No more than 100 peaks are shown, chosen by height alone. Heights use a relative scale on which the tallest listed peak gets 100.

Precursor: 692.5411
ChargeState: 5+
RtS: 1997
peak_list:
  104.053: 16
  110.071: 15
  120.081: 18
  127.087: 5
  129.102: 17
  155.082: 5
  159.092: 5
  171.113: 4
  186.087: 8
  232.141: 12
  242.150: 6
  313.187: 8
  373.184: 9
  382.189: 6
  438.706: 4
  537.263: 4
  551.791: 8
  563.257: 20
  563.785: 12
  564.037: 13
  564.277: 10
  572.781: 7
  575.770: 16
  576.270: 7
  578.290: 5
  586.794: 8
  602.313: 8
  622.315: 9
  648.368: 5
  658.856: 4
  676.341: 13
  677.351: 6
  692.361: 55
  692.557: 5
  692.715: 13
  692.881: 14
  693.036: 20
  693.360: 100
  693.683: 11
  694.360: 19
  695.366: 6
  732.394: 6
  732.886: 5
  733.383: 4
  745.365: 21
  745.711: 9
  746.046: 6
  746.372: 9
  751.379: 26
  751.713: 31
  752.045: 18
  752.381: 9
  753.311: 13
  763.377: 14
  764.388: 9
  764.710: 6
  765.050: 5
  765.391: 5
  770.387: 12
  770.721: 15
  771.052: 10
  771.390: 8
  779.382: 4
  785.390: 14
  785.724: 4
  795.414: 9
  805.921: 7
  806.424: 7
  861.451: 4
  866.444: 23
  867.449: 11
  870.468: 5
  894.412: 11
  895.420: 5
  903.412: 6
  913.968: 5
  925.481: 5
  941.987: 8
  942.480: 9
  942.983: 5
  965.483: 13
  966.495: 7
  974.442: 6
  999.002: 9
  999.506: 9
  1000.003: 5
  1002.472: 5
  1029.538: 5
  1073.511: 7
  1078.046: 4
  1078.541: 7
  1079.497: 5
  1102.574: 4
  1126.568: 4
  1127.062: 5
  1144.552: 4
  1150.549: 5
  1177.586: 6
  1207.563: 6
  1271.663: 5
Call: HDGPGVLSMANAGPGTNGSQFFITHVATPHLDGR
Certainty: 0.99
Mods: none
Chemical formula: C150H228N46O47S
Monoisotopic mass: 3457.6586 Da
Matched intensity: 50%
Bonds covered: 18 of 33
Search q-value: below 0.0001
Taxon: Akkermansia muciniphila
Explained peaks: 751.713 y21^3 M+1, 751.379 y21^3, 866.444 y8, 745.365 b8-18, 563.257 b6, 120.081 imm F, 752.045 y21^3 M+2, 575.770 b12^2, 104.053 imm M, 110.071 imm H, 770.721 y22^3 M+1, 763.377 b8, 676.341 b7, 770.387 y22^3, 232.141 y2, 867.449 y8 M+1, 894.412 b9, 771.052 y22^3 M+2, 752.381 y21^3 M+3, 746.372 b8-18 M+1, 373.184 b8-18^2, 942.480 y17^2 M+1, 795.414 y7, 999.002 y18^2, 999.506 y18^2 M+1, 941.987 y17^2, 551.791 y10^2, 602.313 y11^2, 771.390 y22^3 M+3, 186.087 int. AN, 1078.541 y20^2 M+1, 805.921 y14^2, 806.424 y14^2 M+1, 576.270 b12^2 M+1, 382.189 b8^2, 732.394 y13^2, 1207.563 b13, 942.983 y17^2 M+2, 127.087 int. GP-28, 1127.062 y21^2 M+1, 155.082 int. GP, 1000.003 y18^2 M+2, 1079.497 b11, 1150.549 b12, 895.420 b9 M+1, 438.706 b9-18^2, 1102.574 y10, 1126.568 y21^2, 171.113 int. VA, 1078.046 y20^2, 658.856 y12^2, 861.451 y15-17^2

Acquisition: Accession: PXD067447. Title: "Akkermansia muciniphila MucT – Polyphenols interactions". The sample under study is from Akkermansia muciniphila ATCC BAA-835. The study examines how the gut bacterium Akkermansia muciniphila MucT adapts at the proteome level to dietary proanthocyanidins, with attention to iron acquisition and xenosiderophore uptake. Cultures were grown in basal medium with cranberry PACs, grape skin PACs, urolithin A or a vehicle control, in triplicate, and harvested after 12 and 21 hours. The sample: strain: MucT (ATCC BAA-835); material: cells; medium: basal medium; treatment: vehicle control; time: 21 h. Enzyme used for proteolysis: trypsin. Instrument: Orbitrap Exploris 480, HCD.